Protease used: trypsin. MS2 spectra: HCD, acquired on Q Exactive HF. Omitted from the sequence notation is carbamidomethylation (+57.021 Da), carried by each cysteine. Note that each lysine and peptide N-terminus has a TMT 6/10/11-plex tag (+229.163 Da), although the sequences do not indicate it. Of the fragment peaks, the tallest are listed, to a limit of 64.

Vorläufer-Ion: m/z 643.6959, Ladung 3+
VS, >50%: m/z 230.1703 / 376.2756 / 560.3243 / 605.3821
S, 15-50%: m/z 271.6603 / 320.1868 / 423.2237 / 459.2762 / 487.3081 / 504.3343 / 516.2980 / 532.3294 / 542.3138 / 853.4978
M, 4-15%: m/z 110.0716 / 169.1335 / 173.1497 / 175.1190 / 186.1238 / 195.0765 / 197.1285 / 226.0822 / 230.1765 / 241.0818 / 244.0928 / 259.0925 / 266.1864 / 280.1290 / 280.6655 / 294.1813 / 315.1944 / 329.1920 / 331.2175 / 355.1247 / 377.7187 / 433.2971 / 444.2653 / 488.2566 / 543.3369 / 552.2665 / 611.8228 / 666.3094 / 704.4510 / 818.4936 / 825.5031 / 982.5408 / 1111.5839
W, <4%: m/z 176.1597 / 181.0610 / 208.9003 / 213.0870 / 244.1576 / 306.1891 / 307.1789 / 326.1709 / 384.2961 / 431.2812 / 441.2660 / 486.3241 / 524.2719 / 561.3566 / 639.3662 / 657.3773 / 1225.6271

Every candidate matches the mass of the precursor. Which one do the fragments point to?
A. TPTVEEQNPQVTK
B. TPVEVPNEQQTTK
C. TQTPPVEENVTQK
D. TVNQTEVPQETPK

C (TQTPPVEENVTQK).

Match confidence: 0.99
Marked peaks: 169.1335 is int(PV-CO), 197.1285 is int(PV), 226.0822 is int(EN-H2O), 230.1703 is whole tag, 241.0818 is int(EE-H2O), 244.0928 is int(EN), 244.1576 is y2-NH3^2, 259.0925 is int(EE), 294.1813 is int(PPV), 326.1709 is int(PVE), 331.2175 is b1, 376.2756 is y1, 423.2237 is int(PPVE), 431.2812 is a2, 441.2660 is b2-H2O, 459.2762 is b2, 486.3241 is y2-H2O, 487.3081 is y2-NH3, 504.3343 is y2, 532.3294 is a3, 542.3138 is b3-H2O, 552.2665 is int(PPVEE), 560.3243 is b3, 605.3821 is y3, 639.3662 is b4-H2O, 657.3773 is b4, 666.3094 is int(PPVEEN), 704.4510 is y4, 818.4936 is y5, 825.5031 is a6, 853.4978 is b6, 982.5408 is b7, 1111.5839 is b8, 1225.6271 is b9